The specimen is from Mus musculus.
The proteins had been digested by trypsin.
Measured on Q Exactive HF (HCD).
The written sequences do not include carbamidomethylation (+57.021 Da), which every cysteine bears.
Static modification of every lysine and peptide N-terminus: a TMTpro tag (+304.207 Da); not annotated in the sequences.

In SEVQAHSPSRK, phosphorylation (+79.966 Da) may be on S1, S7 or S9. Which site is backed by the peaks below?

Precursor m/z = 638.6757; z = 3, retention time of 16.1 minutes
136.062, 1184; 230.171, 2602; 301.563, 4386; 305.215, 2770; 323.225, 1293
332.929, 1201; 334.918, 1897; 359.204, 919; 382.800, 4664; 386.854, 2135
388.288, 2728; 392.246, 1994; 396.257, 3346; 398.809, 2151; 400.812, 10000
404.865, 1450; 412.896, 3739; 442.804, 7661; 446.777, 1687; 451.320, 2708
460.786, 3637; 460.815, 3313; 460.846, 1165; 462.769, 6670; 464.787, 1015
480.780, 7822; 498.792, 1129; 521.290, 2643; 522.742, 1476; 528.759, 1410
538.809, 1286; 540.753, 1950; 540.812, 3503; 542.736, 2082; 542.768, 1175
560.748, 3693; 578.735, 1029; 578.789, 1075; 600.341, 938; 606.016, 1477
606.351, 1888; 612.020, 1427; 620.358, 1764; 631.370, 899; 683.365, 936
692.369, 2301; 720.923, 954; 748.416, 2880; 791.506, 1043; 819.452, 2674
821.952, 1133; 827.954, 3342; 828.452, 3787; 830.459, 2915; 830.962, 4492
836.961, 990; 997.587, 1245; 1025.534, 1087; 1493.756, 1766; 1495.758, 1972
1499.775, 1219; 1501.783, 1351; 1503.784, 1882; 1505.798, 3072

The peptide is SEVQAHS(+79.97)PSRK; the site is S7. A fit to y4++ at 396.257 and y4 at 791.506 is obtained with S7 and not with S9. b2 at 521.290, b4 at 748.416 and b5 at 819.452 will fit S7 but will not fit S1.

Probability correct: 98%
Marked peaks: 305.215 (intact tag) | 392.246 (b1) | 396.257 (y4++) | 451.320 (y1) | 521.290 (b2) | 606.016 (p-H3PO4+++) | 606.351 (p-H3PO4+++ isotope) | 620.358 (b3) | 683.365 (b10-H3PO4++) | 748.416 (b4) | 791.506 (y4) | 819.452 (b5) | 997.587 (y6-H3PO4) | 1025.534 (b7-H3PO4)